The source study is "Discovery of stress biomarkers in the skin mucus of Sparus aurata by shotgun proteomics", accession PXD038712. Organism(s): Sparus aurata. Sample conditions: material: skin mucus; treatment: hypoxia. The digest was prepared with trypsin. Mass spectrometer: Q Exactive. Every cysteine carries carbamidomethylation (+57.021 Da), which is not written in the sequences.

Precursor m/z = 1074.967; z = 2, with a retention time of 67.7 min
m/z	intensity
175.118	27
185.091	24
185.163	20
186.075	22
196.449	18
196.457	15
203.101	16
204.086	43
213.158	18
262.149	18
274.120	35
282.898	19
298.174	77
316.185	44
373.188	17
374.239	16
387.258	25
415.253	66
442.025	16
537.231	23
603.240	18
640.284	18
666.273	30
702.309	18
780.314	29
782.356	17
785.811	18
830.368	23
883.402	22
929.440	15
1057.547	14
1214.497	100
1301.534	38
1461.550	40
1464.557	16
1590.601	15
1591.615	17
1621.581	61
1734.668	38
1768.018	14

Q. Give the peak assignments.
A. 537.231 [y4] | 666.273 [y5] | 780.314 [y6] | 1214.497 [y10] | 1301.534 [y11] | 1461.550 [y12] | 1621.581 [y13] | 1734.668 [y14] | 203.101 [b2] | 316.185 [b3] | 415.253 [b4] | 185.091 [b2-H2O] | 298.174 [b3-H2O] | 387.258 [a4] | 185.163 [int. IV-CO] | 213.158 [int. IV] | 274.120 [int. IC] | 373.188 [int. VIC]

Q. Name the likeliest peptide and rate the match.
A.
#1 TTIVICCSPSSYNECETK	99%

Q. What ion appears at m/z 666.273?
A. m/z: 666.273 | Ion: y5 | Description: the last 5 residues (ECETK), charge 1+

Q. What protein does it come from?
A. Kinesin-like protein (KIF5B, A0A671WMP3), residues 296 to 313.

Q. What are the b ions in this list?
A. b2, b3 and b4.

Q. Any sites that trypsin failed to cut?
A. There are none.